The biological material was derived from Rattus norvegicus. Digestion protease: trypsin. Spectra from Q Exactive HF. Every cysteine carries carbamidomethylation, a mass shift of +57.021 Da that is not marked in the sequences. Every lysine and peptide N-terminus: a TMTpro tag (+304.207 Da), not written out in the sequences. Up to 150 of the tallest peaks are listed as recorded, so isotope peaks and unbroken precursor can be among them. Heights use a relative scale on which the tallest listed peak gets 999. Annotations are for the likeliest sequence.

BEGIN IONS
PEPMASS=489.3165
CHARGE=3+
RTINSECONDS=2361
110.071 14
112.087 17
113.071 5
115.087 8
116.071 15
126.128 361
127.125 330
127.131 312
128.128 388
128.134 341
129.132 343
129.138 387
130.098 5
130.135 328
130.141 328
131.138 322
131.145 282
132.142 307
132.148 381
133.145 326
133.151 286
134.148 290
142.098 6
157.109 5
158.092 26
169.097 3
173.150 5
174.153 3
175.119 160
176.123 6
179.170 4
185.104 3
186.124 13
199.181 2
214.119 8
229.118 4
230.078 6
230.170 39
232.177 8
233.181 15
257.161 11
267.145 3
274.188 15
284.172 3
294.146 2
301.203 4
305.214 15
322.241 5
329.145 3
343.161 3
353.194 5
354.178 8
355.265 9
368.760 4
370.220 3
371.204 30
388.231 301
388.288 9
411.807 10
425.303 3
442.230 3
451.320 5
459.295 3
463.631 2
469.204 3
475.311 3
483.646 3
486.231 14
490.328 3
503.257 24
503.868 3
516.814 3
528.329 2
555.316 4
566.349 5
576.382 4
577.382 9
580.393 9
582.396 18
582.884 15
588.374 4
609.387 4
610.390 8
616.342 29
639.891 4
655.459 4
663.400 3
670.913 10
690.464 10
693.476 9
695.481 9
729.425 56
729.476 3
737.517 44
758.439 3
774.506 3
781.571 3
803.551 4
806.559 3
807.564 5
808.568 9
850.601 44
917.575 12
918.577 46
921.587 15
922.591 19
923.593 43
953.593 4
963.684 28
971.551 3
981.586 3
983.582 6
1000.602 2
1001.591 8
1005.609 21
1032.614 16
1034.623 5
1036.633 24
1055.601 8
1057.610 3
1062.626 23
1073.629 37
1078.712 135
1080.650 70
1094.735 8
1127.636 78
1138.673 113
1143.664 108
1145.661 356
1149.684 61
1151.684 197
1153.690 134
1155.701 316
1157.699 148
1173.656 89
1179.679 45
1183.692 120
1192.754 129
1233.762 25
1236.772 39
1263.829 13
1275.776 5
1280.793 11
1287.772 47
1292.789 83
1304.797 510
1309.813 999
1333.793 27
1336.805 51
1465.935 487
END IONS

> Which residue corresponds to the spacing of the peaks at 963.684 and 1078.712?
With a residue mass of 115.027, aspartate (D) matches the gap of 115.028.

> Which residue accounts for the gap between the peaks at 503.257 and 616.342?
Observed 113.085, residue mass 113.084, matched to leucine or isoleucine (L/I).

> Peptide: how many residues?
Number of residues: 7.

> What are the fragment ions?
1465.935 parent | 128.128 reporter ion | 129.138 reporter ion | 132.148 reporter ion | 126.128 reporter ion | 129.132 reporter ion | 128.134 reporter ion | 127.125 reporter ion | 130.141 reporter ion | 130.135 reporter ion | 133.145 reporter ion | 131.138 reporter ion | 127.131 reporter ion | 132.142 reporter ion | 388.231 y3 | 134.148 reporter ion | 133.151 reporter ion | 131.145 reporter ion | 175.119 y1 | 1078.712 b4 | 1192.754 b5 | 729.425 y6 | 737.517 b1 | 850.601 b2 | 371.204 y3-NH3 | 616.342 y5 | 963.684 b3 | 158.092 y1-NH3 | 503.257 y4 | 112.087 imm(R-NH3) | 305.214 tag ion | 274.188 y2 | 486.231 y4-NH3 | 257.161 y2-NH3 | 176.123 y1 isotope | 157.109 y1-H2O | 588.374 b5-NH3 2+ | 370.220 y3-H2O | 483.646 parent-NH3 3+

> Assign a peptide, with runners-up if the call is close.
KIIDNVR
Confidence: 0.99

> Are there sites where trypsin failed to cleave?
missed=1; after K1.

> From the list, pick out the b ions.
b1, b2, b3, b4 and b5.

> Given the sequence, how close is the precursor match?
Theoretical m/z 489.3164; mass error +0.2 ppm.